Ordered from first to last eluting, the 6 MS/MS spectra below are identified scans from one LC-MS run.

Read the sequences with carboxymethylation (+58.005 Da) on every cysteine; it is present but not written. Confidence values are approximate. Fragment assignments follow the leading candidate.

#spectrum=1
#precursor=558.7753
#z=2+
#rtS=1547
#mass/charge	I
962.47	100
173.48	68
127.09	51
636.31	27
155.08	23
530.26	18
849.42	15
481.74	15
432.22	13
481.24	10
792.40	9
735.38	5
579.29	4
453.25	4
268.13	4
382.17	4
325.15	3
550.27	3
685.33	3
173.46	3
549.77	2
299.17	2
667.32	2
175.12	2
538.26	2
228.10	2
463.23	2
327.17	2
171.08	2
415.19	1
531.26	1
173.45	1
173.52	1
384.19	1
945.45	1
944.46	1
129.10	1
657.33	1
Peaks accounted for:
- 155.08: b2-H2O
- 175.12: y1
- 299.17: a4
- 327.17: b4
- 415.19: y3-NH3
- 432.22: y3
- 538.26: b6
- 549.77: parent-H2O++
- 550.27: parent-NH3++
- 579.29: y4
- 657.33: a7
- 667.32: b7-H2O
- 685.33: b7
- 944.46: y8
Top candidate: ATPGPNFQER - high
Mods: none
Measured neutral mass: 1115.536 Da
Residues whose order the peaks leave open: A1-T2, P3-G4, P5-N6, Q8-E9

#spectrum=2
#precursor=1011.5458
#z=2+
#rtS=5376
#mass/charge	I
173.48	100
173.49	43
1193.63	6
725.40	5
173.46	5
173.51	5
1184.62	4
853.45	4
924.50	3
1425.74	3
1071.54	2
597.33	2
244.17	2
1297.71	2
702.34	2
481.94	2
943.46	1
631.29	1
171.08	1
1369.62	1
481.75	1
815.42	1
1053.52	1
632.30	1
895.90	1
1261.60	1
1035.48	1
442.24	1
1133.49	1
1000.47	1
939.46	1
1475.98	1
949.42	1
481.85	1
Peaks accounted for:
- 244.17: y2
- 597.33: b6
- 631.29: y5
- 702.34: y6
- 725.40: b7
- 815.42: y7
- 943.46: y8
- 1053.52: y9-H2O
- 1071.54: y9
- 1184.62: y10
- 1297.71: y11
- 1425.74: y12
Top candidate: LVAGQQQILQQLAEEEPK - high
Mods: none
Measured neutral mass: 2021.077 Da
Residues whose order the peaks leave open: L1-Q6, P17-K18

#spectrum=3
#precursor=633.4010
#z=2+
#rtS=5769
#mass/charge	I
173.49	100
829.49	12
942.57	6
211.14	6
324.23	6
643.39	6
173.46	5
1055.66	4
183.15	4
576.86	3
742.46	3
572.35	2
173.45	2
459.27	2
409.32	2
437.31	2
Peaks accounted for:
- 183.15: a2
- 211.14: b2
- 324.23: b3
- 409.32: a4
- 437.31: b4
- 459.27: y4
- 572.35: y5
- 576.86: y11++
- 643.39: y6
- 742.46: y7
- 829.49: y8
- 942.57: y9
- 1055.66: y10
Top candidate: LPLISVALVQGR - very high
Mods: none
Measured neutral mass: 1264.787 Da
Residues whose order the peaks leave open: V9-R12

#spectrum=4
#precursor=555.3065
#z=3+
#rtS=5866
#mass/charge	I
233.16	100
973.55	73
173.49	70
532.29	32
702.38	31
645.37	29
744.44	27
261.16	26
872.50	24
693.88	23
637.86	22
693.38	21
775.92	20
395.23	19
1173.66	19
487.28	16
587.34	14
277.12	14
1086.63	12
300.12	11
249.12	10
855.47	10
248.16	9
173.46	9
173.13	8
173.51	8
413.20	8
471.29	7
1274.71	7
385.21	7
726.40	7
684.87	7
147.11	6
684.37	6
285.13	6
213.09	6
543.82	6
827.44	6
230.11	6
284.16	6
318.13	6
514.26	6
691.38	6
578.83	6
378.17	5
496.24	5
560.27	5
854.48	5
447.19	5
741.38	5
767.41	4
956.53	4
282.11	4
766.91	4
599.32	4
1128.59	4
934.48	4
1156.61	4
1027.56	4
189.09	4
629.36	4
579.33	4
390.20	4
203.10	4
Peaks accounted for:
- 147.11: y1
- 189.09: int(TS)
- 230.11: int(TQ)
- 233.16: a2
- 248.16: y2
- 249.12: int(FT)
- 261.16: b2
- 277.12: int(FE)
- 285.13: int(HF)
- 300.12: int(ETS-H2O)
- 318.13: int(ETS)
- 378.17: int(FET)
- 390.20: b3
- 395.23: y3
- 487.28: y8++
- 532.29: y4
- 543.82: y9++
- 560.27: b5-H2O
- 587.34: y10++
- 637.86: y11++
- 645.37: y5
- 693.38: y12-H2O++
- 693.88: y12-H2O++ isotope
- 702.38: y12++
- 744.44: y6
- 766.91: y13-H2O++
- 767.41: y13-NH3++
- 775.92: y13++
- 855.47: y7-NH3
- 872.50: y7
- 973.55: y8
- 1086.63: y9
- 1173.66: y10
- 1274.71: y11
Top candidate: LFETSITQVLHFTK - very high
Mods: none
Measured neutral mass: 1662.898 Da
Residues whose order the peaks leave open: none

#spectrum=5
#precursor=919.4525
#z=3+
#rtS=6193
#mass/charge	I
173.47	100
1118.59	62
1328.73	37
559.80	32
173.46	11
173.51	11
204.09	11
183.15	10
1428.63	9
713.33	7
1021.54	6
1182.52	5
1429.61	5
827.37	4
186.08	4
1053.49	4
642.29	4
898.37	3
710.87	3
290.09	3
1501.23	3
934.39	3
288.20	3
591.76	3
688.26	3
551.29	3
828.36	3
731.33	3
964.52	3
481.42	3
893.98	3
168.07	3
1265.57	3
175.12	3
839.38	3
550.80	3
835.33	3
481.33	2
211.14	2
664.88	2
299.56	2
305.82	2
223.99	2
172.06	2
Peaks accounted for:
- 175.12: y1
- 183.15: int(PI-CO)
- 211.14: int(PI)
- 288.20: y2
- 550.80: y10-H2O++
- 551.29: y10-NH3++
- 559.80: y10++
- 642.29: b5
- 664.88: y12++
- 713.33: b6
- 827.37: b8
- 964.52: y8
- 1021.54: y9
- 1118.59: y10
- 1182.52: b11
- 1328.73: y12
- 1428.63: b13
Top candidate: LFYAM(ox)AGGPEEM(ox)VPIPGNTNYAILR - high
Mods: oxidation on M5 and oxidation on M12
Measured neutral mass: 2755.336 Da
Residues whose order the peaks leave open: L1-M5, P9-E11, M12-V13, P14-I15, N18-I23

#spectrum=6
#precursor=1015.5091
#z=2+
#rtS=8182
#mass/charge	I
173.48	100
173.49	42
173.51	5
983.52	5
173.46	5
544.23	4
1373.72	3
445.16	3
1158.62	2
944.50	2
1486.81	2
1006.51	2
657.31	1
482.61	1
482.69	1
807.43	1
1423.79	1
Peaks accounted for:
- 445.16: b4
- 544.23: b5
- 657.31: b6
- 807.43: y7
- 944.50: y8
- 983.52: parent-CH4SO++
- 1006.51: parent-H2O++
- 1158.62: y10
- 1373.72: y12
- 1486.81: y13
Top candidate: DAEEVISQTIHTIADM(ox)IK - high
Mods: oxidation on M16
Measured neutral mass: 2029.004 Da
Residues whose order the peaks leave open: D1-E4, S7-Q8, T9-I10, T12-K18

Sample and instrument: Sample origin: Sus scrofa. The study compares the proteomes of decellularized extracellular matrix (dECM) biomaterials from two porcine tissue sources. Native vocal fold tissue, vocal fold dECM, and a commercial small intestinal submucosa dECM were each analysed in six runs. Experimental condition: material: small intestinal submucosa; treatment: decellularized (commercial). Proteins were proteolysed with trypsin. These spectra were measured on Orbitrap Fusion.